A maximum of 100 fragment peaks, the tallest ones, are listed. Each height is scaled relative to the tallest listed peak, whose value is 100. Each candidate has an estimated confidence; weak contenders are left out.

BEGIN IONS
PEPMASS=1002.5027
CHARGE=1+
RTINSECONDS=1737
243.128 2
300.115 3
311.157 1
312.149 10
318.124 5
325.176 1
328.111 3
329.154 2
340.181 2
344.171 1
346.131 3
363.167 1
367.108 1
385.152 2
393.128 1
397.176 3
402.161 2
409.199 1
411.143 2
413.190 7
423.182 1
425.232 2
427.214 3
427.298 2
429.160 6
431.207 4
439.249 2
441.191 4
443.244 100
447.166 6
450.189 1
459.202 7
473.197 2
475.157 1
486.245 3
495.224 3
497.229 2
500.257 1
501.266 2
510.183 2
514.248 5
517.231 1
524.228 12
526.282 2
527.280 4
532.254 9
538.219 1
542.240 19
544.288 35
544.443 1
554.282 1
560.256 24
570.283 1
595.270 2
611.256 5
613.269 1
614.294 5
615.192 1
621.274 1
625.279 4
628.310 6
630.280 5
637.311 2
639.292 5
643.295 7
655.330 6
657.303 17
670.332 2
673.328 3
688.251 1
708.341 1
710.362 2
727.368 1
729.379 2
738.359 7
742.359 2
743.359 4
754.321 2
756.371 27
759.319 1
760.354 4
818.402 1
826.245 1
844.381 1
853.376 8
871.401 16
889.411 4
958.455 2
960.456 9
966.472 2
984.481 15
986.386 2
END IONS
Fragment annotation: {"y4": 443.244, "y5 +T": 544.288, "y6 +E": 673.328, "y7 +S": 760.354, "y8 +E": 889.411, "b2 +IE": 243.128, "b4 +SE": 459.202, "b5 +T": 560.256, "b6 +P": 657.303, "b7 +V": 756.371, "b8 +D": 871.401, "y4-H2O": 425.232, "y5-H2O": 526.282, "y6-H2O": 655.330, "y7-H2O": 742.359, "b4-H2O": 441.191, "b5-H2O": 542.240, "b6-H2O": 639.292, "b7-H2O": 738.359, "b8-H2O": 853.376, "a4": 431.207, "a5": 532.254, "parent-H2O": 984.481, "SET-H2O internal": 300.115, "PVD internal": 312.149, "SET internal": 318.124, "ETPV internal": 427.214, "ESET internal": 447.166}
What it could be:
#1 IESETPVDL - fairly high, 90%
Mods: none | Calculated mass: 1001.4917 Da | Precursor error: +3.7 ppm | Share of listed intensity explained: 68% | Bonds covered: 8 of 8 | Species: Homo sapiens

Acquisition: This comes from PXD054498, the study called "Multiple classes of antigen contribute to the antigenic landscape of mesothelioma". Material from Homo sapiens was analysed. Recorded for this sample: material: pleural effusion cells; clinical group: epithelioid malignant pleural mesothelioma; extract: HLA class I peptides (W6/32 immunoprecipitation). Data were acquired on peptides that had not been treated with a protease. What were the spectra measured on? Bruker Daltonics timsTOF series.